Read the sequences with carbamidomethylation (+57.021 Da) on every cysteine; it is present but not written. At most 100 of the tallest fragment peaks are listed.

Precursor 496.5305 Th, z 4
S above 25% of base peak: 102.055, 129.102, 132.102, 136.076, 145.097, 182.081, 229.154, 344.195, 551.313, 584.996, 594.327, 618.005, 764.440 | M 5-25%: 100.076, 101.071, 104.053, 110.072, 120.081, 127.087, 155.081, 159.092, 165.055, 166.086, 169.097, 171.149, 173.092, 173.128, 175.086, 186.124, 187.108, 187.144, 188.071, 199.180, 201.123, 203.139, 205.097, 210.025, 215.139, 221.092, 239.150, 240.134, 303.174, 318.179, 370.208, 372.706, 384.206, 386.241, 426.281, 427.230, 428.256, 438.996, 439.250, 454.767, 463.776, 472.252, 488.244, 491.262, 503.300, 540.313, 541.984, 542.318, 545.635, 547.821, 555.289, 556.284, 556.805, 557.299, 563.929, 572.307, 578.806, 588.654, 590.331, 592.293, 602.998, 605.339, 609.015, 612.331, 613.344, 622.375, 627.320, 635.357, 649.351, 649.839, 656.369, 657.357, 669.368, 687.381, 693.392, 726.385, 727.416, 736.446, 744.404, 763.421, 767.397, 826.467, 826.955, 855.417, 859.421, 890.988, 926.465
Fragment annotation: 132.102 y1, 203.139 y2, 687.381 y6, 344.195 y6(2+), 656.369 b5, 727.416 b6, 428.256 b7(2+), 463.776 b8(2+), 556.805 b10(2+), 613.344 b11(2+), 826.467 b15(2+), 551.313 b15(3+), 890.988 b16(2+), 594.327 b16(3+), 618.005 b17(3+), 669.368 y6-18, 556.284 y11-17(2+), 454.767 b8-18(2+), 101.071 imm. Q, 102.055 imm. E
Candidates:
1. KRELEAKAGELARAQEAL (prob. 0.99)
Modified residues: none; Chemical formula: C84H147N27O28; Monoisotopic mass: 1982.0909 Da; Share of listed intensity explained: 29%; Source protein: Huntingtin-interacting protein 1-related protein (HIP1R, O75146); Location: 518-535; Taxon: Homo sapiens; Observed mass: 1982.093 Da

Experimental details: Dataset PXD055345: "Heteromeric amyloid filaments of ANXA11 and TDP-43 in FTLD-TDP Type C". Sample species: Homo sapiens. Conditions of this sample: material: prefrontal cortex, sarkosyl-insoluble filament extract; clinical group: FTLD-TDP type C; extract: sarkosyl-insoluble, chymotrypsin digest; fraction: 3. Protein cleavage by chymotrypsin. Spectra from Q Exactive Plus, fragmentation method HCD.